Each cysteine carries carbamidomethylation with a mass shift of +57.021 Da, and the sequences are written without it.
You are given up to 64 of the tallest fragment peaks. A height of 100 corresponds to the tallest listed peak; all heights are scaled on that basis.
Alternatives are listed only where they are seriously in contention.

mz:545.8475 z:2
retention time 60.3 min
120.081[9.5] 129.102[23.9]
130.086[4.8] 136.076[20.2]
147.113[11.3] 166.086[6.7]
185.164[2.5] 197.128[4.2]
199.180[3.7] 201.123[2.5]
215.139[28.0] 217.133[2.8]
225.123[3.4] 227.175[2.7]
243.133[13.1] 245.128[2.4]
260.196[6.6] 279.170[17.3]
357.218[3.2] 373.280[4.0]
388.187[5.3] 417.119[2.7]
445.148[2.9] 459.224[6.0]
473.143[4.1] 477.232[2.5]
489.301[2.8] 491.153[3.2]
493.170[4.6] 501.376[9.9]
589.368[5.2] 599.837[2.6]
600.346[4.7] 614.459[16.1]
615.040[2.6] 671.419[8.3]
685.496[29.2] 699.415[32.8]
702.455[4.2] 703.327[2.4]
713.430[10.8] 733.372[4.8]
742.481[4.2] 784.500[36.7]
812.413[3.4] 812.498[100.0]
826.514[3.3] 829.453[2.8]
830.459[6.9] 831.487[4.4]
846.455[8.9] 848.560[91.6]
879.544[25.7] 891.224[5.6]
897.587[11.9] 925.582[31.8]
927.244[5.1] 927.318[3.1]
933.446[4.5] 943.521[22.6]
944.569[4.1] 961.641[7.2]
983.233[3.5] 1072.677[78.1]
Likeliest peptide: ELYAIKILK - very high
PTMs: none
Molecular formula: C53H91N11O13
Theoretical neutral mass: 1089.6798 Da
Precursor error: +0.6 ppm
Bond coverage: 8 of 8
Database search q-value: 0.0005
Measured neutral mass: 1089.680 Da
Stretches of unproven order: none
Fragment assignments: y1 = 147.113 | y2 = 260.196 | y3 = 373.280 | y4 = 501.376 | y5 = 614.459 | y6 = 685.496 | y7 = 848.560 | y8 = 961.641 | b2 = 243.133 | b4 = 477.232 | y1-H2O = 129.102 | y1-NH3 = 130.086 | b2-H2O = 225.123 | b3-H2O = 388.187 | b4-H2O = 459.224 | a2 = 215.139 | Y immonium = 136.076

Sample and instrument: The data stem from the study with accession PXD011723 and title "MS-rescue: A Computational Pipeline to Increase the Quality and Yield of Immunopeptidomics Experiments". Sample origin: Homo sapiens. Sample details: strain: Jurkat; material: cells; health: T-cell acute lymphoblastic leukemia; treatment: lysis with Triton X-100; dose: 0.113% (w/v); detergent concentration: high relative to critical micelle concentration; extract: HLA class I immunoprecipitation (W6/32); fraction: pooled odd fractions. These are peptides measured without any protease digest. MS used: Orbitrap Fusion Lumos.